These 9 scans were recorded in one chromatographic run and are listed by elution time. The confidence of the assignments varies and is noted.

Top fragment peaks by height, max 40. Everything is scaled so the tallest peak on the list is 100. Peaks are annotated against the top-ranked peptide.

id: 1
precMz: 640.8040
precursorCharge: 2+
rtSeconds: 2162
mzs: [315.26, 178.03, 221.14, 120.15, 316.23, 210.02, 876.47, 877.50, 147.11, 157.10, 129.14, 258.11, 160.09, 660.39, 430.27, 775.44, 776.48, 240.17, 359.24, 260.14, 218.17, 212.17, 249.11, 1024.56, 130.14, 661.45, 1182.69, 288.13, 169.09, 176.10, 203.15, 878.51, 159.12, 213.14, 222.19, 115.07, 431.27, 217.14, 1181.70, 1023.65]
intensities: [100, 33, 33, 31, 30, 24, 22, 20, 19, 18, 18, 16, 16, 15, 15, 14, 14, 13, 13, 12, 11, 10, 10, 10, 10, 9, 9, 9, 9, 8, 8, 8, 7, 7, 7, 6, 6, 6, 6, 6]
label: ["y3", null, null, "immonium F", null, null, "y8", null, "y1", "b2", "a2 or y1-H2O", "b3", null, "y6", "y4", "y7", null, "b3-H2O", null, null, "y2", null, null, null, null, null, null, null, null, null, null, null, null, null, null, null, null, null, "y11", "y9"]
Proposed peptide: VGTFTDTEDPAK, 99%
Calculated monoisotopic mass: 1279.5932 Da; Bond coverage: 10 of 11; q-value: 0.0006

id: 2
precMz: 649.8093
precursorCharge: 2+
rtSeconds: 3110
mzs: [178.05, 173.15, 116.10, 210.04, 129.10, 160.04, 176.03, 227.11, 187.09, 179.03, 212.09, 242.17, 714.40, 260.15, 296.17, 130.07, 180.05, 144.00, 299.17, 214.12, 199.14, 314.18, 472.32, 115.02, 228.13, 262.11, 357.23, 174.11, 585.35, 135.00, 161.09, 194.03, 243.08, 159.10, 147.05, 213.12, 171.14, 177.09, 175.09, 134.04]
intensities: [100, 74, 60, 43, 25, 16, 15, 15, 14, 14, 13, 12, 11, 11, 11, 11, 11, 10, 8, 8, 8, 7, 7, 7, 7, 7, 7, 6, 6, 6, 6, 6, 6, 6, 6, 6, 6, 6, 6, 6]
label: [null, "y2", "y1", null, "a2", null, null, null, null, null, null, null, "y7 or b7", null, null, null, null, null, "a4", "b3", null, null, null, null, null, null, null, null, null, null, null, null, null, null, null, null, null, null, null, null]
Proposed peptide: VGGLEEEPESVGP, 75%

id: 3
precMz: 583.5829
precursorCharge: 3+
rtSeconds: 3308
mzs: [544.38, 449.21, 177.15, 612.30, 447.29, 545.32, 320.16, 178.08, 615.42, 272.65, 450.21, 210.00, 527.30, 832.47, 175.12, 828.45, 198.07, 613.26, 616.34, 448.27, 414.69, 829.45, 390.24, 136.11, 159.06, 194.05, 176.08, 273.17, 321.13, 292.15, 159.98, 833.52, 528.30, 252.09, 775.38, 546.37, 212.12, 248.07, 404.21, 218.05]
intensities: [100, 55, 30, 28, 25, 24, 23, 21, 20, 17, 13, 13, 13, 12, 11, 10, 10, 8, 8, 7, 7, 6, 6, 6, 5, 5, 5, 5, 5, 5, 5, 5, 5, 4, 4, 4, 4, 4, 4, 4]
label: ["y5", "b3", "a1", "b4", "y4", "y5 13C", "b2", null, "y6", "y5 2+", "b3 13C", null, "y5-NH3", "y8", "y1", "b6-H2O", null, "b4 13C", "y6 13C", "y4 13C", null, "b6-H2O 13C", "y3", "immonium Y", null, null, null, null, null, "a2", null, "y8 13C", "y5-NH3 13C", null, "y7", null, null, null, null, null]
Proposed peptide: (cam)-FDEYFSAGC(cam)APGSQR, 70%

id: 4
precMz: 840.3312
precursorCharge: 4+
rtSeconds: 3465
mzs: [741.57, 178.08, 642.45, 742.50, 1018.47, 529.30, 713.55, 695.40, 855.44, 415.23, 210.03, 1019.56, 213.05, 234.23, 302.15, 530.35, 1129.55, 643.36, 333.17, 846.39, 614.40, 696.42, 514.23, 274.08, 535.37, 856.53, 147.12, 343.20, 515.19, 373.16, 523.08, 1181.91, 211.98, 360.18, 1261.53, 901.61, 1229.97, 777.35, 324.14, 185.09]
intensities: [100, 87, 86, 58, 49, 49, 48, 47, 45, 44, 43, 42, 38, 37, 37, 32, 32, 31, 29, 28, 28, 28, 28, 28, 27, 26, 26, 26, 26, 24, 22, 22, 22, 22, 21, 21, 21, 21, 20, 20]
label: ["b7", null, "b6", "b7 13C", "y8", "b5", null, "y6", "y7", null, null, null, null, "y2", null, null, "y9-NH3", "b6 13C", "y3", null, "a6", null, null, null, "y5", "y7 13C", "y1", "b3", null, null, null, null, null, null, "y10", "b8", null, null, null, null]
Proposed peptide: KVDADLVC(cam)PDFC(cam)C(cam)GHC(cam)YN(deam)QYC(cam)C(cam)SDVSK, 70%; or KVDADLVC(cam)PDFC(cam)C(cam)GHC(cam)YNQ(deam)YC(cam)C(cam)SDVSK, 25%
The site of the modification is ambiguous.

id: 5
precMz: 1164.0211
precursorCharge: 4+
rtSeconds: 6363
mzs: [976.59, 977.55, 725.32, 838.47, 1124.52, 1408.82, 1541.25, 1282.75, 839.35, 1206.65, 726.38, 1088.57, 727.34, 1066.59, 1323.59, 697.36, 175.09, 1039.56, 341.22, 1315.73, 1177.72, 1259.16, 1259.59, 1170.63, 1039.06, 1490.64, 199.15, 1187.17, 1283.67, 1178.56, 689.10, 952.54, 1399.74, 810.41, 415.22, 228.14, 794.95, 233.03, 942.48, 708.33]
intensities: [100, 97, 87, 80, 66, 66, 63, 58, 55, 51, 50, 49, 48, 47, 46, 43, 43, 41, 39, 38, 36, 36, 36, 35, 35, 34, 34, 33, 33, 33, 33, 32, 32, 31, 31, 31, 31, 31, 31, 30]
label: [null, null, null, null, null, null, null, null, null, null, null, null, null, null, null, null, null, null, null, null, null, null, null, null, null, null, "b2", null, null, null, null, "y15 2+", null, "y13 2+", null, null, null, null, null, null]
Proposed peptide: VVC(cam)DGAYRPVC(cam)AHDGHTYDNDC(cam)WRQQAEC(cam)QQQRSIPM(ox)K as its M+1 isotope, 40%; or EYESDFKNLYDFSYTFINSM(ox)FYGFSEEDELLSFFSVAR, 15%
Different peptides fit this precursor.

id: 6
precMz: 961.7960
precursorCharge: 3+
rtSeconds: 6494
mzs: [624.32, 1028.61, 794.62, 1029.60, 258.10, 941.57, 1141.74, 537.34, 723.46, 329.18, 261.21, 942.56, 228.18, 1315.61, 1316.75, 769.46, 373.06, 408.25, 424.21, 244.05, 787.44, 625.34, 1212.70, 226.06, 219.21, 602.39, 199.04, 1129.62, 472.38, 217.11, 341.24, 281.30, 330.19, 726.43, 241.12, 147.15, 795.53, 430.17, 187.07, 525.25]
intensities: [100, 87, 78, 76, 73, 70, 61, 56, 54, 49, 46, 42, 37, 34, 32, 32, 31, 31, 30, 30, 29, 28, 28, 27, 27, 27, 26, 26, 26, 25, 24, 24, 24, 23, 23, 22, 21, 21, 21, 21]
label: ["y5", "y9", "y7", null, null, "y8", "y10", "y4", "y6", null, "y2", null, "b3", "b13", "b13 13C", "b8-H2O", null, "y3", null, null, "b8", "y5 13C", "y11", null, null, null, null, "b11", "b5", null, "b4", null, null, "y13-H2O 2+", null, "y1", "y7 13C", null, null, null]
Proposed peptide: LGGLMEADVNEEGVQEALSFAVSEFNK, 99%
Calculated monoisotopic mass: 2882.3644 Da; Bond coverage: 17 of 26; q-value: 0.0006

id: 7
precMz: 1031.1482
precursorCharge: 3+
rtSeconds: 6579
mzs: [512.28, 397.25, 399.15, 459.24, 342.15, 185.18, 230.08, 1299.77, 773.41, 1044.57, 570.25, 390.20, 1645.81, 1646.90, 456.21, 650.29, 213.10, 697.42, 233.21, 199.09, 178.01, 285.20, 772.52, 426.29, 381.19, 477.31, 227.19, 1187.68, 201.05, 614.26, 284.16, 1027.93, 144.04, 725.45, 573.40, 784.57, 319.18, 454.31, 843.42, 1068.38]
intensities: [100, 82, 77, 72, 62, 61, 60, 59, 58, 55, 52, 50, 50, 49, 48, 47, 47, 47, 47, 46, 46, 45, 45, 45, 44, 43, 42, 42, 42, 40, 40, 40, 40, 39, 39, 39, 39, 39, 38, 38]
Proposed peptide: none found

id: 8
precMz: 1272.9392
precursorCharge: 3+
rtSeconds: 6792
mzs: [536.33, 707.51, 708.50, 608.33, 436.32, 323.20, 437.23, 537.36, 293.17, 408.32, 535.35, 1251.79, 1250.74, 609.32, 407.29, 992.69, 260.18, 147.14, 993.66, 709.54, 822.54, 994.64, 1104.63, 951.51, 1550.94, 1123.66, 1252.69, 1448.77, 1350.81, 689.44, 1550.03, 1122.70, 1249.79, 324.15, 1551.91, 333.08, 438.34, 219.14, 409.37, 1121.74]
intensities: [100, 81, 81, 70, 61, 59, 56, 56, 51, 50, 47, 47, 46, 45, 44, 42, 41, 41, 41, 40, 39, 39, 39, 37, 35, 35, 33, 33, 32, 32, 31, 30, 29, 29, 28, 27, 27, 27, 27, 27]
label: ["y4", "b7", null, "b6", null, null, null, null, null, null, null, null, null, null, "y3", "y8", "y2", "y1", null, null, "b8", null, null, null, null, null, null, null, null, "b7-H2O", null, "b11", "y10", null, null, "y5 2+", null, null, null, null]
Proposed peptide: ATPPQIVN(deam)GDQYC(cam)GDYELFVEAVEQNTLQEFLK, 30%; or ATPPQIVNGDQYC(cam)GDYELFVEAVEQN(deam)TLQEFLK, 20%; or ATPPQIVNGDQYC(cam)GDYELFVEAVEQNTLQ(deam)EFLK, 15%; or ATPPQIVNGDQYC(cam)GDYELFVEAVEQ(deam)NTLQEFLK, 15%
The site of the modification is ambiguous.

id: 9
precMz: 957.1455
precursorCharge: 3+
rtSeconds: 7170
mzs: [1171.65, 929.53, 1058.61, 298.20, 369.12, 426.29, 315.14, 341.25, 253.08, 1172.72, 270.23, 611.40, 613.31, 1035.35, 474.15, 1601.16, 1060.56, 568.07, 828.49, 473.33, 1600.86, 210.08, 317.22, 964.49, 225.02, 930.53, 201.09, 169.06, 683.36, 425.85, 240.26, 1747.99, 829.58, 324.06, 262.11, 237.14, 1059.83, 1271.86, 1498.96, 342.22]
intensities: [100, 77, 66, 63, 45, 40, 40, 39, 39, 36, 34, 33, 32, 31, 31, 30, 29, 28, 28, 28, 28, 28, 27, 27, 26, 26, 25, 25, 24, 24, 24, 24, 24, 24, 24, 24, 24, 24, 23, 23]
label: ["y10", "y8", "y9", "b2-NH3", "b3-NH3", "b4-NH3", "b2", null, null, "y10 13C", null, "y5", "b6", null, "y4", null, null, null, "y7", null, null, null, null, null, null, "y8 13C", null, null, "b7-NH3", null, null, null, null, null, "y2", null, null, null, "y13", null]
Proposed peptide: (cam)-QEAGLGSLFYFTLDVLETGC(cam)HVLSR, 30%; or QE(cam)AGLGSLFYFTLDVLETGC(cam)HVLSR, 10%
The site of the modification is ambiguous.

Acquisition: Digestion protease: trypsin. MS/MS fragmentation: HCD. MS2 resolution: low (0.5 m/z tolerance).